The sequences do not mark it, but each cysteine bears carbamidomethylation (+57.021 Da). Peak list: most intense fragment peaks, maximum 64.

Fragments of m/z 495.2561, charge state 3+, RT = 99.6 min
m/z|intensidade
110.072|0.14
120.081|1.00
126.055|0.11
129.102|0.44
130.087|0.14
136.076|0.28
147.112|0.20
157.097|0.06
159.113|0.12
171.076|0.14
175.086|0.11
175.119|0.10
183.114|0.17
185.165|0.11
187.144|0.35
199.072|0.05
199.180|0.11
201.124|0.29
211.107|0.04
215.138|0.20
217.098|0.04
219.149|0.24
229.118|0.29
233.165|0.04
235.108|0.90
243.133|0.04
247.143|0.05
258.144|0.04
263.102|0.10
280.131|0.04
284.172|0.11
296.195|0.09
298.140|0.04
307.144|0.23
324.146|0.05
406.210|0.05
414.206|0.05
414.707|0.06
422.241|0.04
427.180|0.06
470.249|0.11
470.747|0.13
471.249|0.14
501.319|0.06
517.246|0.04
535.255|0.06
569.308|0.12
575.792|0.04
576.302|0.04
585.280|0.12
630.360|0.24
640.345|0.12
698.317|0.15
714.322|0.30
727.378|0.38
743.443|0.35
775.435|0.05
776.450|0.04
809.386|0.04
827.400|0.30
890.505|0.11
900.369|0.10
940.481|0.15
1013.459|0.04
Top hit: ESVEVLLEDWHK [firm, 99%]
PTMs: none | Calculated monoisotopic mass: 1482.7355 Da | Intensity explained: 26% | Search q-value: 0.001 | Source protein: Nesprin-2 (Syne2, Q6ZWQ0) | Protein positions: 515-526 | Precursor neutral mass: 1482.746 Da | Stretches of unproven order: E1-V5
Fragment annotation: 110.072 (H immonium); 129.102 (y1-H2O); 130.087 (y1-NH3); 147.112 (y1); 199.072 (b2-H2O); 284.172 (y2); 298.140 (b3-H2O); 414.206 (y6^2); 427.180 (b4-H2O); 470.249 (y3); 470.747 (y7^2); 471.249 (y7^2+i); 575.792 (y9-H2O^2); 585.280 (y4); 714.322 (y5); 809.386 (y6-H2O); 827.400 (y6); 940.481 (y7)
Likely also present: DFSAFFQK, charge 2, m/z 495.24; its peaks: 263.102 (b2); 422.241 (y3); 569.308 (y4); 640.345 (y5); 727.378 (y6)

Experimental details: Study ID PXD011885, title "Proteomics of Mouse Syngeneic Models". Species sampled: Mus musculus. Conditions of this sample: strain: LLCsr; tumor type: lung cancer; extract: membrane-enriched fraction. Digestion was done with trypsin. Instrument: Q Exactive, HCD.